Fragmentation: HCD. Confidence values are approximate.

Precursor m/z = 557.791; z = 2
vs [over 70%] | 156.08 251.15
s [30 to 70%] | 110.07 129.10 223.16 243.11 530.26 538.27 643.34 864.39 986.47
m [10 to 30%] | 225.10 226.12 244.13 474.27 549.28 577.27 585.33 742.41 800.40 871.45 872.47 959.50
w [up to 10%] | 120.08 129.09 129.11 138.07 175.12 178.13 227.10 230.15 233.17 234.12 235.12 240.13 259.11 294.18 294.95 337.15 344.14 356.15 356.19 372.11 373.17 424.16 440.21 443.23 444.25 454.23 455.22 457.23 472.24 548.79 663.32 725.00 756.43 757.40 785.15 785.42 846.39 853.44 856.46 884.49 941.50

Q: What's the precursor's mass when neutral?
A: Applying (m/z − 1.00728) × 2 yields 1113.567 Da.

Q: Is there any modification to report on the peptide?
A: No, nothing to report.

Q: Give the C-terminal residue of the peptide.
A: H (histidine).

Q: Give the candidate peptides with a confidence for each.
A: KDEVISSLSH
Confidence: very strong

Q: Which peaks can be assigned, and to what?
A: y1 at 156.08, immonium H at 110.07, y6 at 643.34, y2 at 243.11, y9 at 986.47, y5 at 530.26, b9 at 959.50, b2 at 244.13, b2-18 at 226.12, y2-18 at 225.10, b8 at 872.47, y8 at 871.45, y7 at 742.41, b5 at 585.33, precursor-17(2+) at 549.28, y4 at 443.23, b4 at 472.24, b4-17 at 455.22, b9-18 at 941.50, y3 at 356.19, b4-18 at 454.23, precursor-18(2+) at 548.79, a4 at 444.25, internal-DEV at 344.14, b2-17 at 227.10, y8-18 at 853.44, b3 at 373.17, b3-17 at 356.15, y1-18 at 138.07

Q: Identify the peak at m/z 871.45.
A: The peak at m/z 871.45 is the ion y8, which here means the last 8 residues (EVISSLSH), charge 1+.

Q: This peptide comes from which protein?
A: Centrosomal protein POC5 (POC5, Q8NA72), residues 228 to 237.

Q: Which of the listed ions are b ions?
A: b2, b3, b4, b5, b8 and b9.